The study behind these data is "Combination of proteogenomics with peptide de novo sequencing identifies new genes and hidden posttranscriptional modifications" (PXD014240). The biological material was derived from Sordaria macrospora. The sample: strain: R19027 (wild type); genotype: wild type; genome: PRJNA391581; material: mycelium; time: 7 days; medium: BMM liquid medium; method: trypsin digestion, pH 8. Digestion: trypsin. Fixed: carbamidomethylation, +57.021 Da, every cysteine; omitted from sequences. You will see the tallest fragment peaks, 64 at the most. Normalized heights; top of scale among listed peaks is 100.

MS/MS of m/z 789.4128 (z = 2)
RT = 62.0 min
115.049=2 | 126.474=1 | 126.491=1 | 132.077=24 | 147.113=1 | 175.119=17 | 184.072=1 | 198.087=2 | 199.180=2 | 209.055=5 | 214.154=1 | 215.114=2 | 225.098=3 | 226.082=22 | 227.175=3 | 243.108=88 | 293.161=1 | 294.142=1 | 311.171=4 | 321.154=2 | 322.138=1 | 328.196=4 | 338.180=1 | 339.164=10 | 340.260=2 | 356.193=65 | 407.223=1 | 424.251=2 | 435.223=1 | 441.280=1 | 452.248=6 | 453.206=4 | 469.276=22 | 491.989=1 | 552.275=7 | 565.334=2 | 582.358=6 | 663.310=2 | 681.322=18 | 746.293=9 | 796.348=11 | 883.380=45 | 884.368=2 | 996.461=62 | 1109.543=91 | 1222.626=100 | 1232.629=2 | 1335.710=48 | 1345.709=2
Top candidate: NQIIILSDEVYDR
Assignment confidence: secure, 99%
Theoretical neutral mass: 1576.8097 Da
Share of listed intensity explained: 90%
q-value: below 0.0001
Protein's organism: Sordaria macrospora
Measured neutral mass: 1576.811 Da
Assignments:
115.049=2 <?> | 126.474=1 <?> | 126.491=1 <?> | 132.077=24 <?> | 147.113=1 <?> | 175.119=17 <y1> | 184.072=1 <?> | 198.087=2 <?> | 199.180=2 <II-CO internal> | 209.055=5 <?> | 214.154=1 <?> | 215.114=2 <a2> | 225.098=3 <b2-H2O> | 226.082=22 <b2-NH3> | 227.175=3 <II internal> | 243.108=88 <b2> | 293.161=1 <?> | 294.142=1 <?> | 311.171=4 <?> | 321.154=2 <?> | 322.138=1 <?> | 328.196=4 <a3> | 338.180=1 <b3-H2O> | 339.164=10 <b3-NH3> | 340.260=2 <III internal> | 356.193=65 <b3> | 407.223=1 <?> | 424.251=2 <?> | 435.223=1 <?> | 441.280=1 <a4> | 452.248=6 <b4-NH3> | 453.206=4 <y3> | 469.276=22 <b4> | 491.989=1 <?> | 552.275=7 <y4> | 565.334=2 <b5-NH3> | 582.358=6 <b5> | 663.310=2 <y5-H2O> | 681.322=18 <y5> | 746.293=9 <?> | 796.348=11 <y6> | 883.380=45 <y7> | 884.368=2 <?> | 996.461=62 <y8> | 1109.543=91 <y9> | 1222.626=100 <y10> | 1232.629=2 <?> | 1335.710=48 <y11> | 1345.709=2 <?>